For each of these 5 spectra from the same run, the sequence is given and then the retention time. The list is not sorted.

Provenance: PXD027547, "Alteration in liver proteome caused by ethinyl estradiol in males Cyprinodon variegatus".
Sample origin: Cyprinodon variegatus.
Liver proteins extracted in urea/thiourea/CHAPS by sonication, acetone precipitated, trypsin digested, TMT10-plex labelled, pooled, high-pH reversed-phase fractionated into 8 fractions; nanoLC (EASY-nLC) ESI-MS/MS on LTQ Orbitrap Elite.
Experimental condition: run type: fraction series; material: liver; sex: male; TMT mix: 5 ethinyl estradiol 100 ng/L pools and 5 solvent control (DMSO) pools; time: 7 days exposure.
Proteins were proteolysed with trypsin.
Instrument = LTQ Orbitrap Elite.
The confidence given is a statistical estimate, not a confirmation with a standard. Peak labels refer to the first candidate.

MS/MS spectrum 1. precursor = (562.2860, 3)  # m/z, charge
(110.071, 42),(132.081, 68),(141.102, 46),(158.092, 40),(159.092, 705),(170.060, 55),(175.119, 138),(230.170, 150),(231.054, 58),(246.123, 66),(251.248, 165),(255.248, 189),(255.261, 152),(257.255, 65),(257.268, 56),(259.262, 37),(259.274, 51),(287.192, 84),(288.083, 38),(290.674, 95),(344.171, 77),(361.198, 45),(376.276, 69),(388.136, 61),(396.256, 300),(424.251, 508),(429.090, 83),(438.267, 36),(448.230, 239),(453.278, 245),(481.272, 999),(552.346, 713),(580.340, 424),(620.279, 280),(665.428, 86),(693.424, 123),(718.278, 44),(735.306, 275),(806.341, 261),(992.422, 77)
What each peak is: 175.119 [y1] | 361.198 [y2] | 448.230 [y3] | 620.279 [y5] | 735.306 [y6] | 806.341 [y7] | 992.422 [y8] | 287.192 [b1] | 424.251 [b2] | 481.272 [b3] | 580.340 [b4] | 290.674 [b4²⁺] | 693.424 [b5] | 158.092 [y1-NH3] | 344.171 [y2-NH3] | 718.278 [y6-NH3] | 396.256 [a2] | 453.278 [a3] | 552.346 [a4] | 665.428 [a5] | 288.083 [int(N[Deamidated]GD)] | 110.071 [H immonium] | 159.092 [W immonium] | 230.170 [tag ion]
First choice: [TMT6plex]-GHGVLWAN[Deamidated]GDSWR [firm]
Eluted at 105.6 min

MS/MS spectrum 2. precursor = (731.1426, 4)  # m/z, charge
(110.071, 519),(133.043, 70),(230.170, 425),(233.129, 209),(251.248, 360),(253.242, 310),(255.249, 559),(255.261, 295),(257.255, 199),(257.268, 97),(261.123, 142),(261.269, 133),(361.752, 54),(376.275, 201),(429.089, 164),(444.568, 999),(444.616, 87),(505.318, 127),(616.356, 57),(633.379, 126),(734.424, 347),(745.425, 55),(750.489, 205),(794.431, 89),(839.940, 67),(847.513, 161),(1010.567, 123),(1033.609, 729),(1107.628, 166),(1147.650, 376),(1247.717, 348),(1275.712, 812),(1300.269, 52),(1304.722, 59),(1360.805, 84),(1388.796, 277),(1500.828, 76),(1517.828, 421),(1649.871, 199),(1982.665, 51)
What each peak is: 376.275 [y1] | 505.318 [y2] | 633.379 [y3] | 734.424 [y4] | 847.513 [y5] | 1010.567 [y6] | 1107.628 [y7] | 750.489 [b2] | 1033.609 [b5] | 1147.650 [b6] | 1275.712 [b7] | 1388.796 [b8] | 1517.828 [b9] | 616.356 [y3-NH3] | 1247.717 [a7] | 1360.805 [a8] | 233.129 [int(PY-CO)] | 261.123 [int(PY)] | 110.071 [H immonium] | 133.043 [C(cam) immonium] | 230.170 [tag ion]
First choice: [TMT6plex]-YK[TMT6plex]PAN[Deamidated]NQIEC[Carbamidomethyl]HPYLTQEK[TMT6plex] [good]; else [TMT6plex]-YK[TMT6plex]PANN[Deamidated]QIEC[Carbamidomethyl]HPYLTQEK[TMT6plex] [speculative]
Eluted at 88.5 min

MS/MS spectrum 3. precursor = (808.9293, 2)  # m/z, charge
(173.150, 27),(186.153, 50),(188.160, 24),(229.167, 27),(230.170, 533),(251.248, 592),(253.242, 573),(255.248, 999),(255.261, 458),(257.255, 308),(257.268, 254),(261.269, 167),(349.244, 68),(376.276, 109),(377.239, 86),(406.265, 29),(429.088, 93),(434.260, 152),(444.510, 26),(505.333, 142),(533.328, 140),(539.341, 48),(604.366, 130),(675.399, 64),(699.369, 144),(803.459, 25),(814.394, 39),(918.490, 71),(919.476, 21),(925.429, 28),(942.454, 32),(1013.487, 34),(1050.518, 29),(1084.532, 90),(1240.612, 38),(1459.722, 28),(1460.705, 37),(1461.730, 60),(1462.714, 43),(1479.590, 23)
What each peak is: 376.276 [y1] | 539.341 [y2] | 699.369 [y3] | 814.394 [y4] | 942.454 [y5] | 1013.487 [y6] | 1084.532 [y7] | 1240.612 [y9] | 377.239 [b1] | 434.260 [b2] | 533.328 [b3] | 604.366 [b4] | 675.399 [b5] | 803.459 [b6] | 918.490 [b7] | 925.429 [y5-NH3] | 349.244 [a1] | 406.265 [a2] | 505.333 [a3] | 230.170 [tag ion]
First choice: [TMT6plex]-FGVAAQN[Deamidated]C[Carbamidomethyl]YK[TMT6plex] [firm]
Eluted at 98.5 min

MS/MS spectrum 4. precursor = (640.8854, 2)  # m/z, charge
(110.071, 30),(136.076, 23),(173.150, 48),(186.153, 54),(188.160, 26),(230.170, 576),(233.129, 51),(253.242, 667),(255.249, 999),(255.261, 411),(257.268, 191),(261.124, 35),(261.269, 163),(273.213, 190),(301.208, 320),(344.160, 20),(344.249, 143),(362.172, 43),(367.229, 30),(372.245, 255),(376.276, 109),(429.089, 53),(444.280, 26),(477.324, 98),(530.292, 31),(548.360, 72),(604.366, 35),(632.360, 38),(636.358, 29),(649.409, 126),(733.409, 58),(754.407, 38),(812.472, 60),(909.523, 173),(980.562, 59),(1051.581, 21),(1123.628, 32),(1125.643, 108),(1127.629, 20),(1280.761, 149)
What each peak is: 376.276 [y1] | 477.324 [y2] | 548.360 [y3] | 649.409 [y4] | 812.472 [y5] | 909.523 [y6] | 980.562 [y7] | 301.208 [b1] | 372.245 [b2] | 632.360 [b4] | 733.409 [b5] | 273.213 [a1] | 344.249 [a2] | 604.366 [a4] | 1280.761 [precursor] | 344.160 [int(PYT-H2O)] | 362.172 [int(PYT)] | 136.076 [Y immonium] | 230.170 [tag ion]
First choice: [TMT6plex]-AAPYTATK[TMT6plex] [firm]
Eluted at 66.4 min

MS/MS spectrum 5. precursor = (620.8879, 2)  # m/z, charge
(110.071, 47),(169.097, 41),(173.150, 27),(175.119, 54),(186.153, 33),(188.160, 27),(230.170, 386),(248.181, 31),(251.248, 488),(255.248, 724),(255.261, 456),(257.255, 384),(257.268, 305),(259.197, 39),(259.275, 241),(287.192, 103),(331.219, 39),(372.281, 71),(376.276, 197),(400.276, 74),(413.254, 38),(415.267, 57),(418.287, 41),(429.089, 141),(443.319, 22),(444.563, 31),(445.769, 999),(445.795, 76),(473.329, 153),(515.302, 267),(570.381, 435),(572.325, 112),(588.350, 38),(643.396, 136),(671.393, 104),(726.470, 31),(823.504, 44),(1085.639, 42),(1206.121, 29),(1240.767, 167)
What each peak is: 376.276 [y1] | 473.329 [y2] | 570.381 [y3] | 726.470 [y5] | 287.192 [b1] | 400.276 [b2] | 515.302 [b3] | 572.325 [b4] | 671.393 [b5] | 259.197 [a1] | 372.281 [a2] | 643.396 [a5] | 1240.767 [precursor] | 230.170 [tag ion]
First choice: [TMT6plex]-GIN[Deamidated]GVPPK[TMT6plex] [firm]
Eluted at 81.6 min